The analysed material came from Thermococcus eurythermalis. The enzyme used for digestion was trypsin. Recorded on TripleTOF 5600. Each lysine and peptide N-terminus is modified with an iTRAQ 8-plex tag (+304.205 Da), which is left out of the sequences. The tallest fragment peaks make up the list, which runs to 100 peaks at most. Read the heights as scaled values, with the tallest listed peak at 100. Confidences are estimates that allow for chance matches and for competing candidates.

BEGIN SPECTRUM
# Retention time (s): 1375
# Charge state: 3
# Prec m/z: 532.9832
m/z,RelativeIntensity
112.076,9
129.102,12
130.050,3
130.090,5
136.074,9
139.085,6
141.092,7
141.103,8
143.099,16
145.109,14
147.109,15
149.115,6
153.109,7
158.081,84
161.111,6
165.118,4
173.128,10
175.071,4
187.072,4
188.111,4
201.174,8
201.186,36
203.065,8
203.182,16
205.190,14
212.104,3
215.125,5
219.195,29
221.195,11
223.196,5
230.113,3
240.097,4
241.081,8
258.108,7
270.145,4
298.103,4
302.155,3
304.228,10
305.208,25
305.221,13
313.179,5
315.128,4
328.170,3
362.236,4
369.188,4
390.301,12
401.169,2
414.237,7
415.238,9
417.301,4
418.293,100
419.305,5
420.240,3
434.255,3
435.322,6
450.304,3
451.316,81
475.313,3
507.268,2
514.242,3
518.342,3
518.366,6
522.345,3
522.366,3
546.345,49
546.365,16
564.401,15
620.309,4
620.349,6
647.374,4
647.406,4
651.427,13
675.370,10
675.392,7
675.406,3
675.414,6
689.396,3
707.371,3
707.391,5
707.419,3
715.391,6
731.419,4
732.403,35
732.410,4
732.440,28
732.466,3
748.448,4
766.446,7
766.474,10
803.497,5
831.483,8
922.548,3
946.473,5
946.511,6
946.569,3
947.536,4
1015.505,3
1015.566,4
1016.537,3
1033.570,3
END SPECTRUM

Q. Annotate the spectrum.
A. 451.316 y1 +K; 564.401 y2 +L; 651.427 y3 +S; 766.474 y4 +D; 922.548 y6 +GV; 418.293 b1 +I; 546.345 b2 +Q; 675.392 b3 +E; 732.410 b4 +G; 831.483 b5 +V; 946.511 b6 +D; 748.448 y4-H2O; 715.391 b4-NH3; 1016.537 b7-NH3; 390.301 a1; 518.366 a2; 647.406 a3; 803.497 a5; 315.128 int QEG; 401.169 int EGVD; 305.208 whole tag

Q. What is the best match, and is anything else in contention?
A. IQEGVDSLK
Assignment confidence: confident

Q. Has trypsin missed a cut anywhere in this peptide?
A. No, none.

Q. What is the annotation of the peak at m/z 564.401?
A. m/z 564.401 represents y2, namely the last 2 residues (LK), charge 1+.